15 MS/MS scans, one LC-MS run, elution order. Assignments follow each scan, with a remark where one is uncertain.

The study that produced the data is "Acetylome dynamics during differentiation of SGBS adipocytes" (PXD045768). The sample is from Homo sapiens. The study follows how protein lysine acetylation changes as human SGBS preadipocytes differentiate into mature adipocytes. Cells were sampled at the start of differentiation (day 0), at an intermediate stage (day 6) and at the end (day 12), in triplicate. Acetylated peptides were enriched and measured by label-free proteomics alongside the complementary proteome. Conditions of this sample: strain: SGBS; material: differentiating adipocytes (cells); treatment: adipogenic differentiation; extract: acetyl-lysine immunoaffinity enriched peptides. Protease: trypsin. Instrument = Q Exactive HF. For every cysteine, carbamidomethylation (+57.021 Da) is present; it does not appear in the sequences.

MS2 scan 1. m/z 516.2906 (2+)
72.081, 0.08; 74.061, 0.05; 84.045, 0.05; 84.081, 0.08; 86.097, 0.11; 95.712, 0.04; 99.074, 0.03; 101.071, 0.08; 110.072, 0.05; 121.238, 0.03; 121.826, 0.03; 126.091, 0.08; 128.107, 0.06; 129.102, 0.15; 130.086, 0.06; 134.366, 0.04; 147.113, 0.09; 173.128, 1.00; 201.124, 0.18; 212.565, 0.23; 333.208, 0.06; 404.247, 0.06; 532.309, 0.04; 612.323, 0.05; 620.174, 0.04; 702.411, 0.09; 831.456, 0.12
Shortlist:
#1 TVEGIQASVK: 99%
Marked peaks:
72.08  immonium V
74.06  a1
84.05  immonium E-18
84.08  immonium K-17
86.10  immonium L/I
101.07  immonium Q
129.10  y1-18
130.09  y1-17
147.11  y1
173.13  a2
201.12  b2
333.21  y3
404.25  y4
532.31  y5
702.41  y7
831.46  y8

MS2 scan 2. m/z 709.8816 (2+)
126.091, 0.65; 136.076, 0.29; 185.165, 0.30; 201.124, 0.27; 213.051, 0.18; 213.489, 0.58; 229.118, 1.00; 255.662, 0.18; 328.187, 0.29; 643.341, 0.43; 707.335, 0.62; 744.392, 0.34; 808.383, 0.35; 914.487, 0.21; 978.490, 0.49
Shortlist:
#1 VEVIK[+42.0106]TPM[+15.9949]TSQK: 90%
Marked peaks:
126.09  immonium K(ac)-17
201.12  a2
229.12  b2
328.19  b3
643.34  y6-64
707.34  y6
808.38  y7
914.49  y8-64
978.49  y8

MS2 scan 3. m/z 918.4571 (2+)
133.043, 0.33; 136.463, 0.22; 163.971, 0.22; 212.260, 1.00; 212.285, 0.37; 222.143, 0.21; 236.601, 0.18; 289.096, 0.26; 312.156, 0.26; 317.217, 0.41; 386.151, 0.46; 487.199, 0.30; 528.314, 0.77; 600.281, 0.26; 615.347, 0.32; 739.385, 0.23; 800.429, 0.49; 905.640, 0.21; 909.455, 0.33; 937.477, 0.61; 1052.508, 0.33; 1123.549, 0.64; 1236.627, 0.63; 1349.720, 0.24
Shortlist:
#1 TPCQLLADHANSPNK[+42.0106]K: 90%
#2 TPCQLLADHANSPNKK[+42.0106]: 5%
Marked peaks (best match):
133.04  immonium C(cam)
289.10  int(CQ)
317.22  y2
386.15  int(PCQ)
487.20  b4
528.31  y4
600.28  b5
615.35  y5
739.39  y13^2+
800.43  y7
909.46  precursor-18^2+
937.48  y8
1052.51  y9
1123.55  y10
1236.63  y11
1349.72  y12

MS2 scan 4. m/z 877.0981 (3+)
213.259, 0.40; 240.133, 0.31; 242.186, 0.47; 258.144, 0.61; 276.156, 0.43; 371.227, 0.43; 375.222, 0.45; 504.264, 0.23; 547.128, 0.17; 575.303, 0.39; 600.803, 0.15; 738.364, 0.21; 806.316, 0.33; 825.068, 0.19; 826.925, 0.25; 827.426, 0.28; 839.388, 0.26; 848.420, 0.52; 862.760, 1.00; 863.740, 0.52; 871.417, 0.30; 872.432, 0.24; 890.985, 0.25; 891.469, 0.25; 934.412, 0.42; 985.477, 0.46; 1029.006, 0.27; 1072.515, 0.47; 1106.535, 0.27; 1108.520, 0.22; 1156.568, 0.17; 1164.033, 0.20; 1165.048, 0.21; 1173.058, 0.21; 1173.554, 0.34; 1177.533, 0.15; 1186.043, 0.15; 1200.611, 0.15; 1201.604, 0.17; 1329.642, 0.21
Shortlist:
#1 LKECCDK[+42.0106]PLLEKSHCIAEVEK picked at isotope +1: 80%
#2 LK[+42.0106]ECCDKPLLEKSHCIAEVEK picked at isotope +1: 20%
Marked peaks (best match):
242.19  b2
258.14  y2-18
276.16  y2
371.23  b3
375.22  y3
504.26  y4
575.30  y5
600.80  y10^2+
806.32  b6
826.93  y14^2+
827.43  y14^2+ isotope
848.42  y7
985.48  y8
1072.52  y9
1200.61  y10
1201.60  y10 isotope
1329.64  y11

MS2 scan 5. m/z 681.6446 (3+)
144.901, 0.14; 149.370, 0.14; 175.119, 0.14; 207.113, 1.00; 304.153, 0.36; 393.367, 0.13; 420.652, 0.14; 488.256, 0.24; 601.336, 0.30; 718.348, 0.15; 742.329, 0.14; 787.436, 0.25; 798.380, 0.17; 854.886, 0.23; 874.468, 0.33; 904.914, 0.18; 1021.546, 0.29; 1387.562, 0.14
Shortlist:
#1 SFTAACCSHFSSVLAQNR: 90%
Marked peaks:
175.12  y1
207.11  a2
488.26  y4
601.34  y5
787.44  y7
874.47  y8
904.91  y16^2+
1021.55  y9

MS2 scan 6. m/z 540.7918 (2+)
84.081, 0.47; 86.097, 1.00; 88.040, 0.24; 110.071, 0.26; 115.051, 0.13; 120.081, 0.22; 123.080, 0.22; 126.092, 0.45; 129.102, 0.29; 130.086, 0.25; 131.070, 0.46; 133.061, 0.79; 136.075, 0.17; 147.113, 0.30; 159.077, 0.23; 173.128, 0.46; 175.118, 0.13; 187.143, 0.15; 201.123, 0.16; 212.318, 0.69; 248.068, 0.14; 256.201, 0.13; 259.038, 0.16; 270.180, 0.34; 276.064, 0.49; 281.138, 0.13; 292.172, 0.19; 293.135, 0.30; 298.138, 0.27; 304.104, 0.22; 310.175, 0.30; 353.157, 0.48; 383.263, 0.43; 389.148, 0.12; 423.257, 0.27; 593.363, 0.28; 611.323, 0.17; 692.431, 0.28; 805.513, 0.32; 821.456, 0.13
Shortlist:
#1 DCLVK[+42.0106]IYK: 99%
Marked peaks:
84.08  immonium K-17
86.10  immonium L/I
88.04  a1
126.09  immonium K(ac)-17
129.10  y1-18
130.09  y1-17
136.08  immonium Y
147.11  y1
248.07  a2
276.06  b2
310.18  y2
383.26  int(LVK[+42.0106])
389.15  b3
423.26  y3
593.36  y4
692.43  y5
805.51  y6

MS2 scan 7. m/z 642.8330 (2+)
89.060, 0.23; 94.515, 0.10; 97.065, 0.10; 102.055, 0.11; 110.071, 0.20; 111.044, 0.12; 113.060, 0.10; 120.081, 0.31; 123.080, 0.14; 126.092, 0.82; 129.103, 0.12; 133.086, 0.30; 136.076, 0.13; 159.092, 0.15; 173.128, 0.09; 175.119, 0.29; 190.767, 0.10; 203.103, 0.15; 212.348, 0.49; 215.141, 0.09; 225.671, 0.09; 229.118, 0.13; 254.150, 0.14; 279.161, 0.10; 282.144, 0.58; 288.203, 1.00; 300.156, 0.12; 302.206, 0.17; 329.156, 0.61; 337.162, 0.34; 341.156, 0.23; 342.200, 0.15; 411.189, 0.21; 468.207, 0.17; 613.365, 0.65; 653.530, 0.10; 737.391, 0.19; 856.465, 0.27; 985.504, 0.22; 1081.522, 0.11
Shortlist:
#1 EK[+42.0106]EGWPLDIR: 99%
Marked peaks:
102.06  a1
126.09  immonium K(ac)-17
159.09  immonium W
175.12  y1
282.14  b2-18
288.20  y2
300.16  b2
342.20  int(LDI)
411.19  b3-18
468.21  b4-18
613.37  y5
856.47  y7
985.50  y8

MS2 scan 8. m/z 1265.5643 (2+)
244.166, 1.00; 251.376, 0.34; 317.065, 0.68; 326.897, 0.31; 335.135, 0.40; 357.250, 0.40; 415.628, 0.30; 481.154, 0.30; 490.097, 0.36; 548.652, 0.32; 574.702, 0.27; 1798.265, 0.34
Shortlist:
#1 YNGVFQECCQAEDK[+42.0106]GACLLPK picked at isotope +1: 60%
Marked peaks:
244.17  y2
335.14  b3
357.25  y3

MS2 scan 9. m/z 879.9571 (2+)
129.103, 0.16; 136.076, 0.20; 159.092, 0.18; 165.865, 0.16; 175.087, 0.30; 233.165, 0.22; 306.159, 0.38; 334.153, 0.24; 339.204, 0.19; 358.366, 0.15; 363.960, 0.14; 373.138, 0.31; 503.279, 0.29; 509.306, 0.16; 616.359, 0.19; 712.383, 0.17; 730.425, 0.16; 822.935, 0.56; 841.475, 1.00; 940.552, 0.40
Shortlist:
#1 FWNEEIVPQIK[+42.0106]EGK: 85%
Marked peaks:
129.10  y1-18
159.09  immonium W
306.16  a2
334.15  b2
339.20  int(PQI)
503.28  y4
509.31  int(PQIK[+42.0106])
616.36  y5
841.48  y7
940.55  y8

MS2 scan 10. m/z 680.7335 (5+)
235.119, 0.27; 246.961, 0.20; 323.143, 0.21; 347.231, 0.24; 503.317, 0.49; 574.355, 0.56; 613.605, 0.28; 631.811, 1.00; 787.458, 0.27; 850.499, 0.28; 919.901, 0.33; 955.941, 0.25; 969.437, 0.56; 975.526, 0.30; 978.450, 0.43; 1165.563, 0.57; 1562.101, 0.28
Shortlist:
#1 HPLSCHGWVLGEHGDSSVPVWSGMNVAGVSLK: 60%
Marked peaks:
235.12  b2
347.23  y3
503.32  y5
574.36  y6
787.46  y8
919.90  b17-18^2+
969.44  b18-18^2+
975.53  y10
978.45  b18^2+

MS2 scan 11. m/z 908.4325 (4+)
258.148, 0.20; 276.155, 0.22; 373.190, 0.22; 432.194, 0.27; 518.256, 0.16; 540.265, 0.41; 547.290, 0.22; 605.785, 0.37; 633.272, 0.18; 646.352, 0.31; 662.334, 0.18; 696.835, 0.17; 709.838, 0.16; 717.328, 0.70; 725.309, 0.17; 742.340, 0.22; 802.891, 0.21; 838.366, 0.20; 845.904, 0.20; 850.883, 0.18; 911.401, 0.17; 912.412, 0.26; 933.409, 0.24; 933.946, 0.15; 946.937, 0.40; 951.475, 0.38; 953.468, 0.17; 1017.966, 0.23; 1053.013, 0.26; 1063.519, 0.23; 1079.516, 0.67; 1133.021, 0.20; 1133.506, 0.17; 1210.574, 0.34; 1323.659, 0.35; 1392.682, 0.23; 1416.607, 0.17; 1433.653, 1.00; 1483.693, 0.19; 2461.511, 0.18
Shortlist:
#1 DVMQNHLLQMLCLVAMEK[+42.0106]PASTNSDDVRDEK picked at isotope +1: 90%
Marked peaks:
258.15  y2-18
276.16  y2
373.19  int(LQM)
540.27  b9^2+
547.29  y4
605.79  b10^2+
633.27  y11^2+
646.35  y5
662.33  b11^2+
717.33  y13^2+
725.31  b6
742.34  b12^2+
951.48  b8
1079.52  b9
1210.57  b10
1323.66  b11
1416.61  y13-17
1433.65  y13
1483.69  b12

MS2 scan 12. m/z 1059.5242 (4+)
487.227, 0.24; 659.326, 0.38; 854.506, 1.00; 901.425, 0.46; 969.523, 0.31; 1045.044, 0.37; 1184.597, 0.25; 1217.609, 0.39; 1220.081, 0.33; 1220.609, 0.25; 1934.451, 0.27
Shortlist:
#1 LGIPMSVLMGAN[+0.9840]IASEVADEKFCETTIGCK[+42.0106]DPAQGQLLK: 50%
Marked peaks:
659.33  int(PMSVLM)
854.51  y8
969.52  y9

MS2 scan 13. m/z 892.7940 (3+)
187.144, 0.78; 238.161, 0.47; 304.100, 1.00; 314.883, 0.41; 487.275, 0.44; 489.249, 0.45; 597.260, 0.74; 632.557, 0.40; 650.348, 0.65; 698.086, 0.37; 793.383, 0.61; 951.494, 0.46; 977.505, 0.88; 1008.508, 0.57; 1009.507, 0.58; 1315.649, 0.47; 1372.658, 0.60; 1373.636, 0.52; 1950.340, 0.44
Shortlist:
#1 TIPGAENQPVIAIGGSYGGMLAAWFR: 35%
Marked peaks:
187.14  a2
650.35  y5
793.38  b8-18
951.49  y8
1008.51  y9
1009.51  y9 isotope
1315.65  y12
1372.66  y13

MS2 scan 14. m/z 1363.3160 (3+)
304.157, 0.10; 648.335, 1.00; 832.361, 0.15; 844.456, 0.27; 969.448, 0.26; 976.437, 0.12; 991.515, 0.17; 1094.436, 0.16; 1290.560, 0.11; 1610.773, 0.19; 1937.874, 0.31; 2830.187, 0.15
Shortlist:
#1 NSLDCEIVSAK[+42.0106]SSEM[+15.9949]NVLIPTEGGDFNEFPVPEQFK picked at isotope +2: 55%
Marked peaks:
648.34  y5
832.36  b7
844.46  y7
969.45  y17^2+
991.52  y8
1610.77  y14
1937.87  y17

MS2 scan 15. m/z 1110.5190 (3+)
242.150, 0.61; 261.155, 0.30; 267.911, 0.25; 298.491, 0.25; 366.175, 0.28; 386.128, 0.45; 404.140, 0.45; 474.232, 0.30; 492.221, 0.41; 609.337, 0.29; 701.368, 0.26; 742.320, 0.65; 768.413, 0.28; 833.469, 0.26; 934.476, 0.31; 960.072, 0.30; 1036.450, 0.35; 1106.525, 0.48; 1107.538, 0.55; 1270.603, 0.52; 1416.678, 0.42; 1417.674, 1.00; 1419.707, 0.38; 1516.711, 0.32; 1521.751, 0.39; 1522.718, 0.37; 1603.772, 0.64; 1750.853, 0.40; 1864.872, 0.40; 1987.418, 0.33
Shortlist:
#1 DSNSQVAGGGVSVYYSHVLQMLFFSYCQGK picked at isotope +1: 60%
Marked peaks:
386.13  b4-18
404.14  b4
492.22  y4
742.32  y6
1036.45  y8
1521.75  y12
1603.77  y13-17